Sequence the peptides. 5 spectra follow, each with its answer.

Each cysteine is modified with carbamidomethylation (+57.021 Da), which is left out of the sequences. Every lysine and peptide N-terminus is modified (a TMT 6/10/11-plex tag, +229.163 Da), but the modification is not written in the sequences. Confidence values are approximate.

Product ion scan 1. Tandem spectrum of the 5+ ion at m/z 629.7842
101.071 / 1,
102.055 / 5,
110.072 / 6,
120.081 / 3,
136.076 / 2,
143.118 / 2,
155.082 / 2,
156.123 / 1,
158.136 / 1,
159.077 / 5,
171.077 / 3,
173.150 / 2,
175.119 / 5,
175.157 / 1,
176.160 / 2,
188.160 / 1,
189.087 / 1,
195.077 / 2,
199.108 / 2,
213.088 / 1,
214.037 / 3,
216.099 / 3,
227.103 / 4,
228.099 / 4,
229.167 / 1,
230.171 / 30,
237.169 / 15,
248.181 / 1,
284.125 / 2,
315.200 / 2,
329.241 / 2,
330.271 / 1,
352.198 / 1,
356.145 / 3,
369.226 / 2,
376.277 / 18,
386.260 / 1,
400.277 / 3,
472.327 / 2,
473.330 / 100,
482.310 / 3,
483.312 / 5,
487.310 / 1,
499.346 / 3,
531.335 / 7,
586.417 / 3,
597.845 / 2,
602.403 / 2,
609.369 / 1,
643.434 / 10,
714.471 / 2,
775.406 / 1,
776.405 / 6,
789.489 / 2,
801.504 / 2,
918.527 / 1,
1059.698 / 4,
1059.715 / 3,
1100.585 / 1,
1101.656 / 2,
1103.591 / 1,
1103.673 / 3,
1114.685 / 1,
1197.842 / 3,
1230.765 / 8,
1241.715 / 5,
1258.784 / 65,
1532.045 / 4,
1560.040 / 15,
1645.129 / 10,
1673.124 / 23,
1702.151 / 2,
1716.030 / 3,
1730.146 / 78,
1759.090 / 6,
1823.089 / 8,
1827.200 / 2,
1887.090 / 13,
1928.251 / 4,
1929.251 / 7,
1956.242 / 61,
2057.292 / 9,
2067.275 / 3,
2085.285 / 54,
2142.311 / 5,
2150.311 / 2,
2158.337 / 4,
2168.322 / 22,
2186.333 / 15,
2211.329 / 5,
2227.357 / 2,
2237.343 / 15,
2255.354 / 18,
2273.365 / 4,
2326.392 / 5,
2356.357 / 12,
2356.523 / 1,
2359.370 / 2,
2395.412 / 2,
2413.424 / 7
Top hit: KKPRPPPALGPEETSASAGLPK
Confidence: 0.99
Other contenders: none
Elemental formula: C131[13C]16H246N32[15N]4O38
Explained intensity: 68%
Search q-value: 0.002
Identified fragments: 102.055 [imm(E)]; 155.082 [int GP]; 159.077 [int SA]; 171.077 [int TS-H2O]; 189.087 [int TS]; 199.108 [int PE-CO]; 216.099 [int SAG]; 227.103 [int PE]; 230.171 [intact tag]; 237.169 [y(2)^2]; 284.125 [int GPE]; 356.145 [int PEE]; 376.277 [y(1)]; 473.330 [y(2)]; 586.417 [y(3)]; 643.434 [y(4)]; 714.471 [y(5)]; 801.504 [y(6)]; 1197.842 [b(4)]; 1532.045 [a(8)]; 1560.040 [b(8)]; 1645.129 [a(9)]; 1673.124 [b(9)]; 1702.151 [a(10)]; 1730.146 [b(10)]; 1827.200 [b(11)]; 1928.251 [a(12)]; 1929.251 [a(12)+i]; 1956.242 [b(12)]; 2057.292 [a(13)]; 2067.275 [b(13)-H2O]; 2085.285 [b(13)]; 2158.337 [a(14)]; 2168.322 [b(14)-H2O]; 2186.333 [b(14)]; 2255.354 [b(15)-H2O]; 2273.365 [b(15)]; 2326.392 [b(16)-H2O]; 2413.424 [b(17)-H2O]

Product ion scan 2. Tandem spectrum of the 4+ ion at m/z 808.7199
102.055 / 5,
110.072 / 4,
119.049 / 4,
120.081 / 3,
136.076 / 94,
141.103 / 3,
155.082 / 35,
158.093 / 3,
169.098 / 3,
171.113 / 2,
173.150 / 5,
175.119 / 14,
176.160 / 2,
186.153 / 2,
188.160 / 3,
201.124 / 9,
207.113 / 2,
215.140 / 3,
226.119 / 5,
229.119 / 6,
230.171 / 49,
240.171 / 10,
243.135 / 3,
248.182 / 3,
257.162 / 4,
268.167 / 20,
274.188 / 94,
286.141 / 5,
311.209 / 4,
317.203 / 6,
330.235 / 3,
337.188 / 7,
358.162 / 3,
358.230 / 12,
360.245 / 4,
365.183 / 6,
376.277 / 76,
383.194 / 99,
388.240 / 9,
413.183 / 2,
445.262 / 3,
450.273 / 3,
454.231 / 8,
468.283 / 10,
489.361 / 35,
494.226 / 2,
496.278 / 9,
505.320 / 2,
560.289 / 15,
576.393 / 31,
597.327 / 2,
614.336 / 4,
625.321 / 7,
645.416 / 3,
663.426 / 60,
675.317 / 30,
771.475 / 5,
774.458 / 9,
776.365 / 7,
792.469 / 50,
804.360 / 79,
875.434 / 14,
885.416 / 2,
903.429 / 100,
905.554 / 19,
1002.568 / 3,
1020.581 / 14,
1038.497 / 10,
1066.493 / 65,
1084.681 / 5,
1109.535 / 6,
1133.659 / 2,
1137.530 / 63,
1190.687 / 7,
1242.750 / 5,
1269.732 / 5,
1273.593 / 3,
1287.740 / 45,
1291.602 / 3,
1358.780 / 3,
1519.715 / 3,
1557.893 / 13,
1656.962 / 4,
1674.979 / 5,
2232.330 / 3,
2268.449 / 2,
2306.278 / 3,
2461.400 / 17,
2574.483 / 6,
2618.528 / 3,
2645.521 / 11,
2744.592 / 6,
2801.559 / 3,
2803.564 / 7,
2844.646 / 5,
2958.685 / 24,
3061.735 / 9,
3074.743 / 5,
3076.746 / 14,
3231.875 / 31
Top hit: SAPELKTGISDVFAKNDLAVVDVR
Confidence: 0.99
Other contenders: none
Elemental formula: C136[13C]12H246N33[15N]3O43
Explained intensity: 25%
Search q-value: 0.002
Identified fragments: 102.055 [imm(E)]; 120.081 [imm(F)]; 158.093 [y(1)-NH3]; 175.119 [y(1)]; 230.171 [intact tag]; 257.162 [y(2)-NH3]; 274.188 [y(2)]; 317.203 [b(1)]; 360.245 [a(2)]; 388.240 [b(2)]; 614.336 [b(4)]; 771.475 [y(7)]; 1084.681 [b(6)]; 1242.750 [b(8)]; 1287.740 [b(18)^2]; 1557.893 [b(11)]; 1656.962 [b(12)]; 1674.979 [y(13)]; 2232.330 [b(15)]; 2461.400 [b(17)]; 2574.483 [b(18)]; 2618.528 [y(20)]; 2645.521 [b(19)]; 2744.592 [b(20)]; 2844.646 [y(22)]; 2958.685 [b(22)]; 3231.875 [p]

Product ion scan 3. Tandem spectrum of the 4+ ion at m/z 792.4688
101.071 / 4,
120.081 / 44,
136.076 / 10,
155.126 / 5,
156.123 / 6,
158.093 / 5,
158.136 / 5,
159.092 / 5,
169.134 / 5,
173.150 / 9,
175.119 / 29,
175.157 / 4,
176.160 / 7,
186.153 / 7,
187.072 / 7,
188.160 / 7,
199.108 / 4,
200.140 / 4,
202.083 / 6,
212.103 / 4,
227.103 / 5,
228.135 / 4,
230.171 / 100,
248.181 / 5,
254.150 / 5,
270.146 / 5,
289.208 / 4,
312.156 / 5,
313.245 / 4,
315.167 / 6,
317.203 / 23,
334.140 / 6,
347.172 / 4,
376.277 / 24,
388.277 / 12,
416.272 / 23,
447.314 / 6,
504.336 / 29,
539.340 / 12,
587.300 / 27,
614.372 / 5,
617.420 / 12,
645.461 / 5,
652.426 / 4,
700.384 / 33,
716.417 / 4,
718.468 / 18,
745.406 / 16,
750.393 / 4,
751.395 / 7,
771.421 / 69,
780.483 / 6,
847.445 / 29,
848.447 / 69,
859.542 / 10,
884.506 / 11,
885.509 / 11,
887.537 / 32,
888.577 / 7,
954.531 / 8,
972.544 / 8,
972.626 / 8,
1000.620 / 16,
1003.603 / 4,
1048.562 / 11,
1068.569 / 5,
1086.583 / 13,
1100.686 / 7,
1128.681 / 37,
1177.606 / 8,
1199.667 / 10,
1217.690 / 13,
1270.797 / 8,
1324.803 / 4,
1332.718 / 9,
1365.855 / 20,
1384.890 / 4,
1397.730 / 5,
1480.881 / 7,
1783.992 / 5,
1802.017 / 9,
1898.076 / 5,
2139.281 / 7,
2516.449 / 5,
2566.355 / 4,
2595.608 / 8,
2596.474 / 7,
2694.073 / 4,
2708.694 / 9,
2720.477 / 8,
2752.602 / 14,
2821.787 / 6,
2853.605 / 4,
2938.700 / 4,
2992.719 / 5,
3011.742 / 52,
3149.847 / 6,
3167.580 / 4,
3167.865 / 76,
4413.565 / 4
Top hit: SVPTWLKLTSDDVKEQIYK
Confidence: 0.90
Other contenders: none
Elemental formula: C135[13C]16H244N28[15N]4O40
Explained intensity: 22%
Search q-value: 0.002
Identified fragments: 101.071 [imm(Q)]; 136.076 [imm(Y)]; 159.092 [imm(W)]; 230.171 [intact tag]; 289.208 [a(1)]; 317.203 [b(1)]; 376.277 [y(1)]; 388.277 [a(2)]; 416.272 [b(2)]; 539.340 [y(2)]; 614.372 [b(4)]; 652.426 [y(3)]; 780.483 [y(4)]; 1270.797 [b(7)]; 1365.855 [y(7)]; 1480.881 [y(8)]; 1783.992 [y(11)]; 1802.017 [b(12)]

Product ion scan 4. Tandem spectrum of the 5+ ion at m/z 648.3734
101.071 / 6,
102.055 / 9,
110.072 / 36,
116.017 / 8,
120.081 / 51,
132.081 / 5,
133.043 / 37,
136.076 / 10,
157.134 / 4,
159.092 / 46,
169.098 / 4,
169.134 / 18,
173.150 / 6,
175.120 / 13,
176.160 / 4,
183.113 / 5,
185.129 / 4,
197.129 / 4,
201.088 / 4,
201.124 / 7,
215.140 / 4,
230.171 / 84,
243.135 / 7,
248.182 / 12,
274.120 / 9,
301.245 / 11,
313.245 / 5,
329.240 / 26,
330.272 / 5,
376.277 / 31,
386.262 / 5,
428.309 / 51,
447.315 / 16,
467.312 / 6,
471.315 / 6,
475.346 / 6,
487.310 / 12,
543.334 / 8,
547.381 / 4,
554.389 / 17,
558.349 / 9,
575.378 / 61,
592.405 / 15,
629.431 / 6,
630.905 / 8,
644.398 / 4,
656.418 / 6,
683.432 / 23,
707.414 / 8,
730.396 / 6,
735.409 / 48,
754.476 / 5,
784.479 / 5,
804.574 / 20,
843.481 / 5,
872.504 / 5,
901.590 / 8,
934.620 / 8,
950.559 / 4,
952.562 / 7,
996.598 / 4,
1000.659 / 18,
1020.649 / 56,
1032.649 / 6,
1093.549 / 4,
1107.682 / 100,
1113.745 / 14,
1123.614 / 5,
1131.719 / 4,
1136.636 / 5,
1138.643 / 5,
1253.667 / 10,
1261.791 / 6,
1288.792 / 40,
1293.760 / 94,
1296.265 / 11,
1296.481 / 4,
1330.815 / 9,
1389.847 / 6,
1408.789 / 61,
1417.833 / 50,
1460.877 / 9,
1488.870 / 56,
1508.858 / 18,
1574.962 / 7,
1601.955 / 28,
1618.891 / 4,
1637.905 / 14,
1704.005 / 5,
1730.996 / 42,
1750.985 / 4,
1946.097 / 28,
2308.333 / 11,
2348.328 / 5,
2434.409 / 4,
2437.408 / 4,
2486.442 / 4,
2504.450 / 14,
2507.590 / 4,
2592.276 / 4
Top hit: VVFCPVKEALEVDWSSEKAK
Confidence: 0.99
Other contenders: none
Elemental formula: C137[13C]16H245N29[15N]4O40S
Explained intensity: 71%
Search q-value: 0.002
Identified fragments: 102.055 [imm(E)]; 120.081 [imm(F)]; 133.043 [imm(C(cam))]; 157.134 [int AL-CO]; 159.092 [imm(W)]; 169.134 [int PV-CO]; 185.129 [int AL]; 197.129 [int PV]; 201.088 [int EA]; 215.140 [int LE-CO]; 230.171 [intact tag]; 243.135 [int LE]; 274.120 [int WS]; 301.245 [a(1)]; 329.240 [b(1)]; 376.277 [y(1)]; 428.309 [b(2)]; 447.315 [y(2)]; 467.312 [y(4)^2]; 487.310 [int KE]; 547.381 [a(3)]; 554.389 [int PVK]; 558.349 [int KEA]; 575.378 [b(3)]; 683.432 [int PVKE]; 707.414 [a(4)]; 735.409 [b(4)]; 804.574 [y(3)]; 1020.649 [y(5)]; 1107.682 [y(6)]; 1288.792 [b(7)]; 1293.760 [y(7)]; 1389.847 [a(8)]; 1408.789 [y(8)]; 1417.833 [b(8)]; 1460.877 [a(9)]; 1488.870 [b(9)]; 1601.955 [b(10)]; 1618.891 [y(10)-H2O]; 1730.996 [b(11)]

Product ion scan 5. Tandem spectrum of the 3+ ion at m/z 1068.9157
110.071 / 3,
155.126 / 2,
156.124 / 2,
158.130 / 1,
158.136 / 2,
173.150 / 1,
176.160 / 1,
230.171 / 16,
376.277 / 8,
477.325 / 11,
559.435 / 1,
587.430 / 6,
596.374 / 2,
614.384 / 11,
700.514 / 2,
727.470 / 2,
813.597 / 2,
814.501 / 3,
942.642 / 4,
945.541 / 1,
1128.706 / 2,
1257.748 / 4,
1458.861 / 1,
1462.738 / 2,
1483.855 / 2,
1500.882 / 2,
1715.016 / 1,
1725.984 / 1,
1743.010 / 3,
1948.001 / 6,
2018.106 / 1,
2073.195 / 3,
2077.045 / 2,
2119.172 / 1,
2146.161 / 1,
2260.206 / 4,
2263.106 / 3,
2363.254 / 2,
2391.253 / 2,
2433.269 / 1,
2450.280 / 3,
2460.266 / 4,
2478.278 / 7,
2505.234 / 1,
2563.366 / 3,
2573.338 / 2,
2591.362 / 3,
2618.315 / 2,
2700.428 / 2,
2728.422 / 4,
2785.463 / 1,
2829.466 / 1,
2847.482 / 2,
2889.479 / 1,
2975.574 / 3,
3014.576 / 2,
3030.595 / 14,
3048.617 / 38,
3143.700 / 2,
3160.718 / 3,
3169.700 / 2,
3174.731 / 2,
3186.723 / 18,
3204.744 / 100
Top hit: KLLEGEESRLESGMQNMSIHTK
Confidence: 0.99
Other contenders: none
Elemental formula: C128[13C]12H237N34[15N]3O43S2
Explained intensity: 70%
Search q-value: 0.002
Identified fragments: 110.071 [imm(H)]; 230.171 [intact tag]; 376.277 [y(1)]; 477.325 [y(2)]; 559.435 [a(1)]; 587.430 [b(1)]; 596.374 [y(3)-H2O]; 614.384 [y(3)]; 700.514 [b(2)]; 727.470 [y(4)]; 813.597 [b(3)]; 814.501 [y(5)]; 942.642 [b(4)]; 945.541 [y(6)]; 1128.706 [b(6)]; 1257.748 [b(7)]; 1462.738 [y(11)]; 1483.855 [b(9)-NH3]; 1500.882 [b(9)]; 1715.016 [a(11)]; 1725.984 [b(11)-NH3]; 1743.010 [b(11)]; 1948.001 [y(15)]; 2018.106 [b(14)]; 2077.045 [y(16)]; 2146.161 [b(15)]; 2260.206 [b(16)]; 2263.106 [y(18)]; 2363.254 [a(17)]; 2391.253 [b(17)]; 2450.280 [a(18)]; 2460.266 [b(18)-H2O]; 2478.278 [b(18)]; 2505.234 [y(20)]; 2563.366 [a(19)]; 2573.338 [b(19)-H2O]; 2591.362 [b(19)]; 2618.315 [y(21)]; 2700.428 [a(20)]; 2728.422 [b(20)]; 2829.466 [b(21)]; 3204.744 [p]

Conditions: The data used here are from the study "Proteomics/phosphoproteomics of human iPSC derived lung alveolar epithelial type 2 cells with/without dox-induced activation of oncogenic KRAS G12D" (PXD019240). Source species: Homo sapiens. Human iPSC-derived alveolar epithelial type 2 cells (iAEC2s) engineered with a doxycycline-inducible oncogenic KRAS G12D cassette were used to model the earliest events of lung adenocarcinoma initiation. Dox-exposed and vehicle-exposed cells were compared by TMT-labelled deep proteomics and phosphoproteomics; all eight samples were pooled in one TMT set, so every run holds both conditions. Proteins were cut into peptides with trypsin. MS instrument: Q Exactive HF-X. The software merged each recognised isotope cluster into one peak at charge 1.